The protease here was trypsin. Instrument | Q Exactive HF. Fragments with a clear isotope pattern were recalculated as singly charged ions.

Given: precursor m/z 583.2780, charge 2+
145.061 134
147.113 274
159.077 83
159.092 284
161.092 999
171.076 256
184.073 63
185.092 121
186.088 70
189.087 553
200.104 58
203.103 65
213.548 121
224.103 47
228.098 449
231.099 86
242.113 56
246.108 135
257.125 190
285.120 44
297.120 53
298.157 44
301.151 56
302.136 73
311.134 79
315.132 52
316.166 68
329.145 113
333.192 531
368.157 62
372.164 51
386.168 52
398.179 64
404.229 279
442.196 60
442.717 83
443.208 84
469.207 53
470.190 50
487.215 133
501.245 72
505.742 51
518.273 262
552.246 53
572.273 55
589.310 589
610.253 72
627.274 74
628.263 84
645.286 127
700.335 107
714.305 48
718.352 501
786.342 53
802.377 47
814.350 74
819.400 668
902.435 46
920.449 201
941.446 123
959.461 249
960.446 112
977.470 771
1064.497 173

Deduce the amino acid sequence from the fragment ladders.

Charge 2+ and m/z 583.2780 put the neutral mass of the precursor at 1164.541 Da.

y-ion ladder, read starting at the C-terminus, from H2O plus a proton (19.018):
y1 147.113: +128.095 = K
y2 333.192: +186.079 = W
y3 404.229: +71.037 = A
y4 518.273: +114.044 = N
y5 589.310: +71.037 = A
y6 718.352: +129.042 = E
y7 819.400: +101.048 = T
y8 920.449: +101.049 = T
y9 977.470: +57.021 = G
y10 1064.497: +87.027 = S
Interval from the last y ion to the full peptide (MH+): 101.05 = T

The b series is read from the N-terminus and starts from a proton (1.007):
b2 189.087: +188.080 = possibly G + M, or S + T
b3 246.108: +57.021 = G

Peptide matched to the spectrum: TSGTTEANAWK, computed mass 1164.541 Da.

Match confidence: 0.99
Peaks accounted for: 145.06 internal SG, 147.11 y1, 159.08 internal GT, 159.09 imm. W, 161.09 a2, 171.08 b2-H2O, 185.09 internal TT-H2O, 186.09 internal AN, 189.09 b2, 203.10 internal TT, 228.10 b3-H2O, 231.10 internal TE, 246.11 b3, 257.13 internal ANA, 297.12 internal EAN-H2O, 302.14 internal TEA, 315.13 internal EAN, 316.17 y2-NH3, 329.15 b4-H2O, 333.19 y2, 372.16 internal NAW, 386.17 internal EANA, 404.23 y3, 501.25 y4-NH3, 518.27 y4, 589.31 y5, 700.34 y6-H2O, 718.35 y6, 802.38 y7-NH3, 819.40 y7, 902.44 y8-H2O, 920.45 y8, 959.46 y9-H2O, 960.45 y9-NH3, 977.47 y9, 1064.50 y10